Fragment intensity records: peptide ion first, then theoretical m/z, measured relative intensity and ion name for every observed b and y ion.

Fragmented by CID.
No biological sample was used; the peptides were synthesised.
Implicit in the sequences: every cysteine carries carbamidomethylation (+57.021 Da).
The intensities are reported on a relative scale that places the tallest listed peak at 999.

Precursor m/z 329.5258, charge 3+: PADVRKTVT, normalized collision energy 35
120.066: 30 y_1
169.097: 10 b_2
284.124: 410 b_3
352.227: 999 y_6^2
409.740: 10 y_7^2
434.256: 100 b_8^2
445.259: 70 y_8^2

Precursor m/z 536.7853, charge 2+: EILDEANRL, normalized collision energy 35
243.134: 230 b_2
288.203: 200 y_2
356.218: 90 b_3
359.180: 40 y_6^2
402.246: 549 y_3
415.722: 529 y_7^2
471.245: 999 b_4
472.264: 220 y_8^2
473.283: 899 y_4
600.288: 110 b_5
602.326: 509 y_5
671.325: 70 b_6
717.353: 919 y_6
785.368: 30 b_7
830.437: 649 y_7
941.469: 70 b_8

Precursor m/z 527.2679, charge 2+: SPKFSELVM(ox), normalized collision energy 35
166.053: 421 y_1
265.122: 92 y_2
313.187: 999 b_3
378.206: 39 y_3
395.211: 26 b_7^2
435.225: 13 y_7^2
444.745: 92 b_8^2
460.255: 13 b_4
483.752: 13 y_8^2
507.248: 26 y_4
547.287: 26 b_5
676.330: 39 b_6
741.349: 39 y_6
789.414: 145 b_7
888.483: 565 b_8

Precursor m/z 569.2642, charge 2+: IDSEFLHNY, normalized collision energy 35
182.081: 46 y_1
229.118: 353 b_2
296.124: 61 y_2
316.150: 61 b_3
433.183: 461 y_3
445.193: 123 b_4
455.209: 61 y_7^2
478.727: 77 b_8^2
512.722: 15 y_8^2
546.267: 415 y_4
592.261: 123 b_5
693.336: 538 y_5
705.345: 154 b_6
822.378: 123 y_6
842.404: 92 b_7
909.410: 999 y_7
956.447: 92 b_8
1024.437: 200 y_8

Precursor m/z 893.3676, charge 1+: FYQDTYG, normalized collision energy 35
311.139: 30 b_2
439.198: 90 b_3
554.225: 170 b_4
583.236: 80 y_5
655.272: 500 b_5
818.336: 999 b_6

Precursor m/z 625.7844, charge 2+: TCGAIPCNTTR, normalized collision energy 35
262.086: 40 b_2
319.107: 20 b_3
374.674: 10 y_6^2
390.144: 90 b_4
503.228: 350 b_5
575.261: 20 y_10^2
600.281: 10 b_6
748.341: 999 y_6
861.425: 100 y_7
932.462: 20 y_8
989.483: 130 y_9

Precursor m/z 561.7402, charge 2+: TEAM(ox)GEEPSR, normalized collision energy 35
231.098: 343 b_2
262.151: 50 y_2
302.135: 172 b_3
359.204: 494 y_3
411.177: 71 y_7^2
446.695: 959 y_8^2
449.170: 282 b_4
488.246: 585 y_4
511.216: 30 y_9^2
617.289: 161 y_5
635.234: 252 b_6
674.310: 676 y_6
764.277: 212 b_7
821.346: 383 y_7
861.329: 10 b_8
892.383: 999 y_8
1021.425: 20 y_9